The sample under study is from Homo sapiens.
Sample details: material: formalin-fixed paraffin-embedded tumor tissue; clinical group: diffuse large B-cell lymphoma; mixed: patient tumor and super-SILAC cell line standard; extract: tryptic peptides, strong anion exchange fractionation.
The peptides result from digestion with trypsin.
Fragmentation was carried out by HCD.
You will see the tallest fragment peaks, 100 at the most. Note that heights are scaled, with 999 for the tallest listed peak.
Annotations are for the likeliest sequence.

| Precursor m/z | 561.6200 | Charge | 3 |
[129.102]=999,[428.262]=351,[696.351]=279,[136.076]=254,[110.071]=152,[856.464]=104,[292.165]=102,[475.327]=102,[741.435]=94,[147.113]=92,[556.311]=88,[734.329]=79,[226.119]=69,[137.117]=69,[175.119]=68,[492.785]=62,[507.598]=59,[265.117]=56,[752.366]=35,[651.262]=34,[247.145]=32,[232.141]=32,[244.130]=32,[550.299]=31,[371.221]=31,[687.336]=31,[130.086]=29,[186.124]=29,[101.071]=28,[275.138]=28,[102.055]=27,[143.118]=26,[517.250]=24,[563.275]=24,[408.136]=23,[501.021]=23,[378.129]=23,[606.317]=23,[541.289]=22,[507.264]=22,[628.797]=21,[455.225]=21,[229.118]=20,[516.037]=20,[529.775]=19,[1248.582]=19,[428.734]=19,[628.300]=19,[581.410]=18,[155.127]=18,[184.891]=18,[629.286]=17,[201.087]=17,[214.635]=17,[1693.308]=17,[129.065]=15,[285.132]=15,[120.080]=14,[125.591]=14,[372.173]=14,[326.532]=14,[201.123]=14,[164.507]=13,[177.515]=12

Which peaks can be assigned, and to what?
175.119 (y1 +R), 232.141 (y2 +G), 428.262 (y4 +PV), 214.635 (y4++), 556.311 (y5 +Q), 741.435 (y7 +GK), 371.221 (y7++), 856.464 (y8 +N[Deamidated]), 428.734 (y8++), 492.785 (y9++ +K), 550.299 (y10++ +D), 696.351 (y12++ +YE), 507.264 (y13+++ +K), 292.165 (b2 +YK), 455.225 (b3 +Y), 628.300 (b10++), 541.289 (y10-H2O++), 687.336 (y12-H2O++), 275.138 (b2-NH3), 186.124 (int GK), 226.119 (int QP), 244.130 (int DK), 101.071 (imm(Q)), 102.055 (imm(E)), 136.076 (imm(Y)), 628.797 (b10++ isotope)

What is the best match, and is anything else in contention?
- YKYEDKN[Deamidated]GKQPVGR (secure, 99%)